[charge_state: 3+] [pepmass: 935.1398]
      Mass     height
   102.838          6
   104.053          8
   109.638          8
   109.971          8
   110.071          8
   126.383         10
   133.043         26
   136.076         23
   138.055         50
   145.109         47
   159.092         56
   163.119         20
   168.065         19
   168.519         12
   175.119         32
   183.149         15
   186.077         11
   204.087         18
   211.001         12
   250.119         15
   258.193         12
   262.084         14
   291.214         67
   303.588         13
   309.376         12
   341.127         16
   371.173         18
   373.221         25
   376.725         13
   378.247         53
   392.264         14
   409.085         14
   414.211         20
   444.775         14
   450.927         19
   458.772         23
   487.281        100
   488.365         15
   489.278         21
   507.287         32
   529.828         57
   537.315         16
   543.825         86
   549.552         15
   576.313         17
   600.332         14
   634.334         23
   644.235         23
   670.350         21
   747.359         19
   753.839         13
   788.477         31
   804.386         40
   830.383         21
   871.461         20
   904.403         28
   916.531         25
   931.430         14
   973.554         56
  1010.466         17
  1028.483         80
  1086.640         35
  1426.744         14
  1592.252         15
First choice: [+144.1021]-IK[+144.1021]EEQGLMSTC[+57.0215]PLPTC[+57.0215]YESK[+144.1021]
Assignment confidence: almost certain
Modifications: an iTRAQ 4-plex tag on the N-terminus, an iTRAQ 4-plex tag on K2, carbamidomethylation on C11, carbamidomethylation on C16 and an iTRAQ 4-plex tag on K20; Formula: C112[13C]9H199N28[15N]3O38S3; Calculated mass: 2802.3967 Da; Backbone bonds with an ion: 12 of 19; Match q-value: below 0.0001; From protein: Sperm-associated microtubule inner protein 4 (Spmip4, Q9D5Y0); Position in protein: 398-417; Protein's organism: Mus musculus
Fragment annotation:
* 104.05 = imm. M
* 133.04 = imm. C(cam)
* 136.08 = imm. Y
* 145.11 = cleaved tag
* 258.19 = b1+
* 262.08 = int TC[+57.0215]
* 291.21 = y1+
* 371.17 = int C[+57.0215]PL
* 378.25 = y2+
* 458.77 = b5++
* 487.28 = b6++
* 489.28 = y3-H2O+
* 507.29 = y3+
* 543.83 = b7++
* 600.33 = b8-H2O++
* 670.35 = y4+
* 788.48 = b4+
* 830.38 = y5+
* 916.53 = b5+
* 931.43 = y6+
* 973.55 = b6+
* 1010.47 = y7-H2O+
* 1028.48 = y7+
* 1086.64 = b7+

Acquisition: Source organism: Mus musculus. Digested with trypsin. Tandem mass spectra were obtained on Q Exactive.